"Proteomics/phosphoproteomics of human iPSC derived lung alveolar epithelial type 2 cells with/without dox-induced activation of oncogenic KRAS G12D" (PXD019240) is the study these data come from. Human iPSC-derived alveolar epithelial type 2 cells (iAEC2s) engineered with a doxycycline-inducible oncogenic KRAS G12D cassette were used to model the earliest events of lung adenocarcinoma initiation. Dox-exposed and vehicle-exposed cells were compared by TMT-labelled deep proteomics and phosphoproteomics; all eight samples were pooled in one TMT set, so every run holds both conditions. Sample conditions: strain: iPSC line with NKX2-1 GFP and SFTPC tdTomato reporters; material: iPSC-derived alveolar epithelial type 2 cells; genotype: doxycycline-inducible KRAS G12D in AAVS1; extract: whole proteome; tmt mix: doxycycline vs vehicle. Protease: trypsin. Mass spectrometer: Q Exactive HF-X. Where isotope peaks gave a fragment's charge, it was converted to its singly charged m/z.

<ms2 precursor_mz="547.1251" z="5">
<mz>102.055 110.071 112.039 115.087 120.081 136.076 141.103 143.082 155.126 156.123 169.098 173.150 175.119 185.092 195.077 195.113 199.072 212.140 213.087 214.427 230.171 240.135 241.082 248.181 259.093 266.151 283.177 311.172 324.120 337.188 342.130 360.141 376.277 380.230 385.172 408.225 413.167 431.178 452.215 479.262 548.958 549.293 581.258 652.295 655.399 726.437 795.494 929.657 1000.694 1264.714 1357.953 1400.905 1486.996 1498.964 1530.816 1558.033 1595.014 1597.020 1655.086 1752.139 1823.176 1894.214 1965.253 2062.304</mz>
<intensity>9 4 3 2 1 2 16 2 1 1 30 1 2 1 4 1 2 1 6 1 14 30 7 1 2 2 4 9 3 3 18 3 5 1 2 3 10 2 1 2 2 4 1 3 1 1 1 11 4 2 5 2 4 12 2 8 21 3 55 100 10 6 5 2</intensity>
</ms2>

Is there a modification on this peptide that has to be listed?
Yes. Modification(s): acetylation on the N-terminus, a TMT 6/10/11-plex tag on K16, a TMT 6/10/11-plex tag on K20 and a TMT 6/10/11-plex tag on K21.

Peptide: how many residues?
21 residues long.

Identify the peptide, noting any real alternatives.
[+42.0106]-SETAPAAPAAAPPAEK[+229.1629]APVK[+229.1629]K[+229.1629] 99%

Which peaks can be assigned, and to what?
102.055 = a1; 115.087 = internal AA-CO; 141.103 = internal AP-CO; 143.082 = internal AA; 169.098 = internal AP; 195.113 = internal PP; 230.171 = cleaved tag; 240.135 = internal APA; 241.082 = b2-H2O; 259.093 = b2; 266.151 = internal APP; 311.172 = internal APAA; 337.188 = internal PAAP; 342.130 = b3-H2O; 360.141 = b3; 376.277 = y1; 408.225 = internal PAAPA; 413.167 = b4-H2O; 431.178 = b4; 479.262 = internal PAAPAA; 581.258 = b6-H2O; 652.295 = b7-H2O; 655.399 = internal PAEK[+229.1629]; 726.437 = internal PAEK[+229.1629]A; 929.657 = y4; 1000.694 = y5; 1357.953 = y6; 1486.996 = y7; 1558.033 = y8; 1655.086 = y9; 1752.139 = y10; 1823.176 = y11; 1894.214 = y12; 1965.253 = y13; 2062.304 = y14

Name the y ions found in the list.
y1, y4, y5, y6, y7, y8, y9, y10, y11, y12, y13 and y14.

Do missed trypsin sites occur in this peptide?
2 (after K16 and K20).